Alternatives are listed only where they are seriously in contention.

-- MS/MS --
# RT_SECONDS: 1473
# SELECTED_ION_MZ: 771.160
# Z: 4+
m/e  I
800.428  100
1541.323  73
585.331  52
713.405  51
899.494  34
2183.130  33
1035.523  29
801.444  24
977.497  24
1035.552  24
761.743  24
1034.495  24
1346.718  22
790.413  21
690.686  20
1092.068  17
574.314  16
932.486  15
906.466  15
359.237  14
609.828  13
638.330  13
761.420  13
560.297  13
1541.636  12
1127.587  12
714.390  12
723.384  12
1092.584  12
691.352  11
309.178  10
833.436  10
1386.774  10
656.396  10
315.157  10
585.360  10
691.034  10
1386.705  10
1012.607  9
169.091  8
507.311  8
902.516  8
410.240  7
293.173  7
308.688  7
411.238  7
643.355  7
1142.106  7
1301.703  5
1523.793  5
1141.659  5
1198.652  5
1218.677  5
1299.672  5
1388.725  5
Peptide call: RVPGPHFDAGIAGAVLHSTADLVSGAPELAR
Estimated confidence: near certain, 99%
Mods: none; Molecular formula: C136H217N41O41; Intensity explained: 69%; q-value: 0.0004; Precursor neutral mass: 3080.611 Da
Interpreted peaks:
y5(2+): 293.173
y3: 359.237
b5: 507.311
b11(2+): 574.314
y5: 585.331
b12(2+): 609.828
b13(2+): 638.330
b21(3+): 690.686
y7: 713.405
b15-H2O(2+): 714.390
b15(2+): 723.384
b23(3+): 761.420
b24(3+): 790.413
y8: 800.428
y9: 899.494
b8: 906.466
y19(2+): 932.486
b9: 977.497
b21(2+): 1035.523
b22(2+): 1092.068
y11: 1127.587
y12: 1198.652
y13: 1299.672
b14: 1346.718
y14: 1386.705
y15: 1523.793
parent(2+): 1541.323
b22: 2183.130

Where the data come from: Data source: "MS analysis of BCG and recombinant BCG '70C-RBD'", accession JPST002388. The sample: organism: Mycobacterium bovis BCG; medium: Sauton medium; extract: SDS-PAGE gel band, in-gel trypsin digest. Proteins were cut into peptides with trypsin. The instrument used was TripleTOF 5600.